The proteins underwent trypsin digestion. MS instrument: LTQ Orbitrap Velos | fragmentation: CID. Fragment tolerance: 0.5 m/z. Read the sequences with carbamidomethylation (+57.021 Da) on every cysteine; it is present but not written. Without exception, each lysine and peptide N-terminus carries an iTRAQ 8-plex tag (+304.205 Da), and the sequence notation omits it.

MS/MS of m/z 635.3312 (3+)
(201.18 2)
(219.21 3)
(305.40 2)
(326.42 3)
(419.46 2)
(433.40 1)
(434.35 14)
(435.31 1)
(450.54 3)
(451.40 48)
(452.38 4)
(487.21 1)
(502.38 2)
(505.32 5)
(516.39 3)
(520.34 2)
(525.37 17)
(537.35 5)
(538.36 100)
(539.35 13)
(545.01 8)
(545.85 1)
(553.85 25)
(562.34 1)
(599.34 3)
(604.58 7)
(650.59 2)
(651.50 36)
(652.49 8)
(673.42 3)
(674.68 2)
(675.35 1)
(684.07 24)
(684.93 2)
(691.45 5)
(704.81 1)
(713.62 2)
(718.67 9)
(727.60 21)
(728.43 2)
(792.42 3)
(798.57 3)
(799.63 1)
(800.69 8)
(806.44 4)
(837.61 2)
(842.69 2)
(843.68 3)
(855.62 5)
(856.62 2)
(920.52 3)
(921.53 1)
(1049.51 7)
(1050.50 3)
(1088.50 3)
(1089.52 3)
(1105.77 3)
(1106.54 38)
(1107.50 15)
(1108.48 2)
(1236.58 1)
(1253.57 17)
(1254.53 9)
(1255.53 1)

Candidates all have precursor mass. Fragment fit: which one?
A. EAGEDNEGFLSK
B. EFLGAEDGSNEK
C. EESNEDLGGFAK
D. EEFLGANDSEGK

EAGEDNEGFLSK, candidate A. In terms of matched b and y ions, the counts are 15 for A, 3 for B, 4 for C and 2 for D.

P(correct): 99%
Matched peaks: {"y3++": 326.42, "b1": 434.35, "b1 iso1": 435.31, "y1": 451.40, "y1 iso1": 452.38, "b2": 505.32, "b7-H2O++": 516.39, "b7++": 525.37, "y2": 538.36, "y2 iso1": 539.35, "b8-H2O++": 545.01, "b8++": 553.85, "b3": 562.34, "y3": 651.50, "y3 iso1": 652.49, "b4-H2O": 673.42, "b10++": 684.07, "b4": 691.45, "b11-H2O++": 718.67, "b11++ or y11-NH3++": 727.60, "y4": 798.57, "y4 iso1": 799.63, "b5": 806.44, "y5": 855.62, "y5 iso1": 856.62, "b6": 920.52, "b6 iso1": 921.53, "b7": 1049.51, "b7 iso1": 1050.50, "b8-H2O": 1088.50, "b8-NH3": 1089.52, "b8": 1106.54, "b8 iso1": 1107.50, "b9": 1253.57, "b9 iso1": 1254.53}